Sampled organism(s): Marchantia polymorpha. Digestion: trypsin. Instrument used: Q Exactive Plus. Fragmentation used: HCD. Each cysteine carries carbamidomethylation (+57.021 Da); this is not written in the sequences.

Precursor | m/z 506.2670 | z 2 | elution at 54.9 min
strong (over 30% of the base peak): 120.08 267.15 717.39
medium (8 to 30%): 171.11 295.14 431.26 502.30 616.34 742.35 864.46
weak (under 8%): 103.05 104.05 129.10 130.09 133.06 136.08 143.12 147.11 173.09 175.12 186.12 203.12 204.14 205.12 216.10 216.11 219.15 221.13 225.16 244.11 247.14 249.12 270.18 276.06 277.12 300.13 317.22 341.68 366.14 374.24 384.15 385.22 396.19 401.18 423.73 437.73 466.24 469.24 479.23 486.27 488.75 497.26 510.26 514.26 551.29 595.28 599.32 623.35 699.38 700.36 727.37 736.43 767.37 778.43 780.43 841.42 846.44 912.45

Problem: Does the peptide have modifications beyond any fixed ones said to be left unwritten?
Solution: None.

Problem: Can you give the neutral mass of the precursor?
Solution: A neutral mass of 1010.519 Da follows from (m/z − 1.00728) × 2.

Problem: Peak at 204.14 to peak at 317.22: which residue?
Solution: A difference of 113.08 is observed; it matches leucine or isoleucine (L/I), residue mass 113.08.

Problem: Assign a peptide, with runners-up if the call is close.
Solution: {"FFTNAGGLGK": "high, 99%"}

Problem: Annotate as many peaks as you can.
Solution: imm. F = 120.08, y1-H2O = 129.10, y1-NH3 = 130.09, int(GL-CO) = 143.12, y1 = 147.11, int(GL) = 171.11, y2-H2O = 186.12, y2 = 204.14, int(TN) = 216.10, int(FT-CO) = 221.13, int(FT) = 249.12, a2 = 267.15, b2 = 295.14, int(NAGG) = 300.13, y3 = 317.22, y4 = 374.24, b3 = 396.19, y9-H2O++ = 423.73, y5 = 431.26, p-H2O++ = 497.26, y6 = 502.30, y7-NH3 = 599.32, y7 = 616.34, y8-H2O = 699.38, y8-NH3 = 700.36, y8 = 717.39, y9-H2O = 846.44, y9 = 864.46

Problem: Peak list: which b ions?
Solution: b2 and b3.